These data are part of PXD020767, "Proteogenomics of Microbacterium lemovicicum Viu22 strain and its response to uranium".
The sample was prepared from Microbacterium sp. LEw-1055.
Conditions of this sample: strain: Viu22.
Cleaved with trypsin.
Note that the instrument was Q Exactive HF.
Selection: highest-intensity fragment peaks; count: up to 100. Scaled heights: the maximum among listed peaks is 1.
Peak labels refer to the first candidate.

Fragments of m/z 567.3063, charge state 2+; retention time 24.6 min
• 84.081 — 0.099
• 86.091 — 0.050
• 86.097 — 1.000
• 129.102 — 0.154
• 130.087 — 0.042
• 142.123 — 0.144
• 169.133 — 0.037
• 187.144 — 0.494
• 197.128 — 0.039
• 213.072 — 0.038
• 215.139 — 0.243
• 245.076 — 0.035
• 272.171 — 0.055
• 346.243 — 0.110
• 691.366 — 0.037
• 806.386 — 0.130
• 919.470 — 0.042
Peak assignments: 346.24 is y3 +KAK, 691.37 is y6 +ETD, 806.39 is y7 +D, 919.47 is y8 +I, 215.14 is b2 +IT, 129.10 is y1-H2O, 130.09 is y1-NH3, 197.13 is b2-H2O, 187.14 is a2, 245.08 is int(DE), 84.08 is immonium K-NH3, 86.10 is immonium L/I
Best candidate: ITIDETDKAK
How sure: 90%
Chemical formula: C48H84N12O19 | Calculated monoisotopic mass: 1132.5976 Da | Precursor error: +0.4 ppm | Share of listed intensity explained: 88% | Backbone bonds with an ion: 4 of 9 | Residues whose order the peaks leave open: I1-T2, E5-D7, K8-K10